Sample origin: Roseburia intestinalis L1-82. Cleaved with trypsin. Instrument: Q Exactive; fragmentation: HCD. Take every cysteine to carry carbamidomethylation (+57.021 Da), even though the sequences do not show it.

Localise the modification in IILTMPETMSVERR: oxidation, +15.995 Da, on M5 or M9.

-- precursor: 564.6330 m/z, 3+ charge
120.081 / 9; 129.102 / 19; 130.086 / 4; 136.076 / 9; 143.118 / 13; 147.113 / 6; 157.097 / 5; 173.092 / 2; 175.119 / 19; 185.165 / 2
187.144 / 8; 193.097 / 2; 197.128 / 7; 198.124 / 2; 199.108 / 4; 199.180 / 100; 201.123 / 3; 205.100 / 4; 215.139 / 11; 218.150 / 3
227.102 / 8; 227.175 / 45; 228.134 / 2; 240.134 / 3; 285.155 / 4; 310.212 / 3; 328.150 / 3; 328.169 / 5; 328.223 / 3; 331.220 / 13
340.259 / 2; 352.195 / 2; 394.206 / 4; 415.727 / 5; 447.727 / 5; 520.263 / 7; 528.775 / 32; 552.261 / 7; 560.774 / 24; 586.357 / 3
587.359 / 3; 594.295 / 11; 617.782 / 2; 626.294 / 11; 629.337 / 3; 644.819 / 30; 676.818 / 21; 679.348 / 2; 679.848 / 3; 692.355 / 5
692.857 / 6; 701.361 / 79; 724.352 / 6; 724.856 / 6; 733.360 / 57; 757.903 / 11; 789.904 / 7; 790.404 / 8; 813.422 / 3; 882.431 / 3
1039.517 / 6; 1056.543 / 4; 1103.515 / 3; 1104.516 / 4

The modification lies on M9, hence IILTMPETM[+15.9949]SVERR. With the modification on M9 there is a fit to y7++ at 447.727 and y9++ at 560.774; with it on M5 there is not.

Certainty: almost certain, 99%
Peaks accounted for: y1+ (175.119) | y2+ (331.220) | y7++ (447.727) | y9++ (560.774) | y10++ (626.294) | y11++ (676.818) | y12++ (733.360) | y13++ (789.904) | b2+ (227.175) | b3+ (340.259) | y5-NH3+ (629.337) | y7-CH4SO++ (415.727) | y9-CH4SO+ (1056.543) | y9-NH3+ (1103.515) | y9-CH4SO++ (528.775) | y9-NH3++ (552.261) | y10-CH4SO++ (594.295) | y10-NH3++ (617.782) | y11-CH4SO++ (644.819) | y12-CH4SO++ (701.361) | y12-H2O++ (724.352) | y13-CH4SO++ (757.903) | a2+ (199.180) | int LT-CO (187.144) | int LT-H2O (197.128) | int PE-CO (199.108) | int LT (215.139) | int PE (227.102) | int ILT-H2O (310.212) | int PET (328.150) | int ILT (328.223) | y12-H2O++ iso1 (724.856) | y13++ iso1 (790.404) | y9-NH3+ iso1 (1104.516)